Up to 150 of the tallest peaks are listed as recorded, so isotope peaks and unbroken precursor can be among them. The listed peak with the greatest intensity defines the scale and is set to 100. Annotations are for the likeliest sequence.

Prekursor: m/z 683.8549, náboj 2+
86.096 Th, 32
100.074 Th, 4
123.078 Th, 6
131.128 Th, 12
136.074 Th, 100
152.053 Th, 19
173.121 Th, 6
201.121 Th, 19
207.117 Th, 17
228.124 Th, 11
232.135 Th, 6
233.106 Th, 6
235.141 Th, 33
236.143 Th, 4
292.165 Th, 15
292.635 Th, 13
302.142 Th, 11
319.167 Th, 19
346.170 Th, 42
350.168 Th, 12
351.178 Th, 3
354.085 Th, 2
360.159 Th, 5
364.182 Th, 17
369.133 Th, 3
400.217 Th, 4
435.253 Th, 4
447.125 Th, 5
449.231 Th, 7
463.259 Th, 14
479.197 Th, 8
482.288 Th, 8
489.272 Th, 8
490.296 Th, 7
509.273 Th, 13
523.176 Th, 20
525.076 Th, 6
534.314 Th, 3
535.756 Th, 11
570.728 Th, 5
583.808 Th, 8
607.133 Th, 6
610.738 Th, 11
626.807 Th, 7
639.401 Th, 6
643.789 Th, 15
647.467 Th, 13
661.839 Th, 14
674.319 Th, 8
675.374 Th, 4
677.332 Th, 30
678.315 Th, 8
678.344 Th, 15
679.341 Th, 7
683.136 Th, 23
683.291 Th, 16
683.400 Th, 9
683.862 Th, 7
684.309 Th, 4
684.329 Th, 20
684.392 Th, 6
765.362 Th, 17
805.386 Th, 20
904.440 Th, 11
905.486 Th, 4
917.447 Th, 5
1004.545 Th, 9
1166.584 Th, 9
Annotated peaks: 86.096 imm L/I | 136.074 imm Y | 201.121 b_2+ | 232.135 y_2+ | 302.142 y_3-NH3+ | 319.167 y_3+ | 346.170 b_3-H2O+ | 350.168 internal SYV | 364.182 b_3+ | 449.231 internal SYVV | 489.272 y_5+ | 677.332 y_7+ | 805.386 y_8+ | 917.447 b_9-H2O+ | 1166.584 y_11+
Possible sequences:
* ISYVVQGMGISGR, almost certain
Mods: none
Elemental formula: C59H99N17O18S
Calculated mass: 1365.7075 Da
Matched intensity: 40%
Bonds covered: 7 of 12
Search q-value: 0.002
Species: Brassica oleracea
Precursor neutral mass: 1365.695 Da

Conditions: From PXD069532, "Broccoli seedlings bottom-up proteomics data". The sample was sourced from Brassica oleracea var. italica. Cleavage enzyme: trypsin. Peptides were fragmented with HCD and the spectra were recorded on 6550 iFunnel Q-TOF LC/MS.